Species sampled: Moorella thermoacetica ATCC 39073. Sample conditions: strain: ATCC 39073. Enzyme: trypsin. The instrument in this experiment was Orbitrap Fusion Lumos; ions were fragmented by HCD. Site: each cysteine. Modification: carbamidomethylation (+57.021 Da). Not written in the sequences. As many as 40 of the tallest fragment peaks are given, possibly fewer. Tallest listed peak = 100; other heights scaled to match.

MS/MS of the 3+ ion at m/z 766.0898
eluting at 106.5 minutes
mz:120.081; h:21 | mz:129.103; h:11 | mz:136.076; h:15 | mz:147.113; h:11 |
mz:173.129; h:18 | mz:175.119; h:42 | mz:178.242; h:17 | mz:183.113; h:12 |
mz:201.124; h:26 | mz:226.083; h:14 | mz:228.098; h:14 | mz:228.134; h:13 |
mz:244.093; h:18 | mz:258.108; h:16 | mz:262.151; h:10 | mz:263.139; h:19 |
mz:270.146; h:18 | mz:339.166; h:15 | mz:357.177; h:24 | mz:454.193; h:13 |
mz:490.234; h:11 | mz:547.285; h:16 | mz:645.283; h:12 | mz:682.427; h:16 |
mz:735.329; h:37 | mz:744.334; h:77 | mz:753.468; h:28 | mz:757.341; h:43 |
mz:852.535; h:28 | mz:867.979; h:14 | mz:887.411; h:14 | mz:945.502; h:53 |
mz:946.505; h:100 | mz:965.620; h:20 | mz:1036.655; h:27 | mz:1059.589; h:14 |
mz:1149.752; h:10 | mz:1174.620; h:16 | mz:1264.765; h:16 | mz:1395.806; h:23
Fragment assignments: {"147.113": "y1", "682.427": "y6", "753.468": "y7", "852.535": "y8", "965.620": "y9", "1036.655": "y10", "1149.752": "y11", "1264.765": "y12", "1395.806": "y13", "201.124": "b2", "129.103": "y1-H2O", "867.979": "y16-NH3(2+)", "183.113": "b2-H2O", "270.146": "b3-H2O", "173.129": "a2", "339.166": "VQE-H2O internal", "357.177": "VQE internal"}
Call: LSSASVQEVMDLALVAHLATLK, 90%
Chemical formula: C101H174N26O32S
Matched intensity: 34%
Precursor neutral mass: 2295.248 Da
Specificity: one end was not made by the enzyme
Stretches of unproven order: L1-S2, S3-V9, H17-L21